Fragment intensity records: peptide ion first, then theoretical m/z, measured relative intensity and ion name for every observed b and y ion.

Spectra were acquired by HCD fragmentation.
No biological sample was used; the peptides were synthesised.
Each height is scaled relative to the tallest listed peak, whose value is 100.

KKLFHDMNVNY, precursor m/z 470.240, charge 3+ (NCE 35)
507.763, 100 (b8²⁺)
182.081, 99 (y1)
129.102, 72 (b2²⁺)
557.297, 24 (b9²⁺)
450.742, 17 (b7²⁺)
385.221, 10 (b6²⁺)
614.319, 7 (b10²⁺)
296.124, 6 (y2)
654.409, 6 (b5)
769.436, 5 (b6)
257.197, 5 (b2)
1014.519, 4 (b8)
370.281, 3 (b3)
900.476, 3 (b7)
517.350, 3 (b4)

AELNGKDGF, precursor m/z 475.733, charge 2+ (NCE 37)
201.087, 100 (b2)
523.251, 54 (y5)
637.294, 44 (y6)
466.230, 24 (y4)
166.086, 17 (y1)
750.378, 15 (y7)
223.108, 5 (y2)
338.135, 4 (y3)
314.171, 3 (b3)
785.379, 1 (b8)
375.693, 1 (y7²⁺)

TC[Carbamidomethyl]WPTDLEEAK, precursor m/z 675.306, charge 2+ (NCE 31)
902.447, 100 (y8)
262.086, 74 (b2)
1088.526, 42 (y9)
589.319, 10 (y5)
805.394, 9 (y7)
476.235, 7 (y4)
704.346, 7 (y6)
448.165, 6 (b3)
451.727, 6 (y8²⁺)
218.150, 5 (y2)
347.193, 5 (y3)
544.767, 5 (y9²⁺)
147.113, 2 (y1)
624.782, 1 (y10²⁺)

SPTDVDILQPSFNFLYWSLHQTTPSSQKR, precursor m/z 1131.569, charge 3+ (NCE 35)
615.262, 100 (b6)
401.167, 97 (b4)
702.389, 79 (y6)
1169.602, 60 (y10)
175.119, 57 (y1)
1369.718, 55 (y12)
904.485, 51 (y8)
1212.608, 51 (y20²⁺)
1032.543, 50 (y9)
728.346, 42 (b7)
185.092, 42 (b2)
1555.798, 41 (y13)
500.235, 39 (b5)
803.437, 30 (y7)
1718.861, 22 (y14)
841.430, 19 (b8)
1282.686, 18 (y11)
685.363, 16 (y12²⁺)
969.489, 15 (b9)
286.140, 14 (b3)
585.305, 13 (y10²⁺)
303.214, 10 (y2)

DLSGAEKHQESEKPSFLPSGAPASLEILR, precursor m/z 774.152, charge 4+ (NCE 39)
898.536, 100 (y8)
730.446, 57 (y6)
801.483, 45 (y7)
229.118, 38 (b2)
175.119, 37 (y1)
449.771, 31 (y8²⁺)
1210.679, 26 (y12)
401.287, 26 (y3)
530.330, 23 (y4)
643.414, 17 (y5)
1113.626, 16 (y11)
1026.594, 13 (y10)
288.203, 9 (y2)
316.150, 6 (b3)
444.209, 6 (b5)
1311.581, 6 (b12)
969.573, 4 (y9)
966.464, 4 (b9)
720.342, 4 (b13²⁺)
573.251, 4 (b6)
1095.506, 4 (b10)
942.460, 3 (b17²⁺)
1182.539, 3 (b11)
1439.676, 3 (b13)
373.172, 2 (b4)
605.843, 2 (y12²⁺)
656.294, 2 (b12²⁺)
885.918, 2 (b16²⁺)
548.257, 2 (b10²⁺)
812.384, 2 (b15²⁺)
855.426, 2 (b25³⁺)
701.346, 2 (b7)
483.736, 2 (b9²⁺)
838.405, 1 (b8)
768.868, 1 (b14²⁺)
1098.532, 1 (b21²⁺)
591.773, 1 (b11²⁺)
485.290, 1 (y9²⁺)